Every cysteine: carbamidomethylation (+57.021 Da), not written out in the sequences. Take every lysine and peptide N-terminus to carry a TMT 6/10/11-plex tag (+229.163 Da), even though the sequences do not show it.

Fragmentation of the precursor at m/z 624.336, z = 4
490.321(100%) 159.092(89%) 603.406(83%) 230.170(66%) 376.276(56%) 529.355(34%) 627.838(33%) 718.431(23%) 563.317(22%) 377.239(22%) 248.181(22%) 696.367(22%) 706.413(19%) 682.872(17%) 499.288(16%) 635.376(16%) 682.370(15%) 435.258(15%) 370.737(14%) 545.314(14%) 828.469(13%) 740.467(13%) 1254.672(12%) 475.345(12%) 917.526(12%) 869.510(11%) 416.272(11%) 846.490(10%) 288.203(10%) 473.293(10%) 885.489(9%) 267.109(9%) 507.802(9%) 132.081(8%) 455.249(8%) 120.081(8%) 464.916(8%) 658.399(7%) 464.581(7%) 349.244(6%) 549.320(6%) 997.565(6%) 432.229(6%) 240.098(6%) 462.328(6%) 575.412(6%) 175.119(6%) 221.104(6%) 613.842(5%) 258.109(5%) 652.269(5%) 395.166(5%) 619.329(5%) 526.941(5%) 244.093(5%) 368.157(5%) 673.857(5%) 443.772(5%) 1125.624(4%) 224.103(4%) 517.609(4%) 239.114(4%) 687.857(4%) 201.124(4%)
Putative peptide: FLIHEQQEHWAQDLNK
Match confidence: confident, 99%
Close rivals: nothing close
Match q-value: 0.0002; Source protein: 1-phosphatidylinositol 4,5-bisphosphate phosphodiesterase gamma-2 (PLCG2, P16885); Position in protein: 249-264
Peak assignments:
immonium F 120.08
immonium W 159.09
whole tag 230.17
int(HE-CO) 239.11
int(EQ-H2O) 240.10
int(QD) 244.09
int(EQ) 258.11
int(HE) 267.11
a_1 349.24
b_4++ 370.74
y_1 376.28
b_1 377.24
int(HEQ) 395.17
b_5++ 435.26
a_2 462.33
b_9+++ 464.58
b_9+++ 13C 464.92
y_2-NH3 473.29
b_2 490.32
b_6++ 499.29
b_7++ 563.32
a_3 575.41
b_3 603.41
b_8-NH3++ 619.33
b_8++ 627.84
b_9-NH3++ 687.86
b_9++ 696.37
y_4 718.43
b_4 740.47
y_5 846.49
b_5 869.51
y_6 917.53
b_6 997.57
b_7 1125.62
b_8 1254.67

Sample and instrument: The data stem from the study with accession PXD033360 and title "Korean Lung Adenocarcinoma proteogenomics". The sample is from Homo sapiens. Experimental condition: material: lung tissue; clinical group: never-smoker lung adenocarcinoma without EGFR or ALK alteration; extract: tryptic peptides, high-pH reversed-phase fraction, global proteome; fraction: 1. The proteins had been digested by trypsin. Spectra were acquired by HCD fragmentation; the instrument was Q Exactive.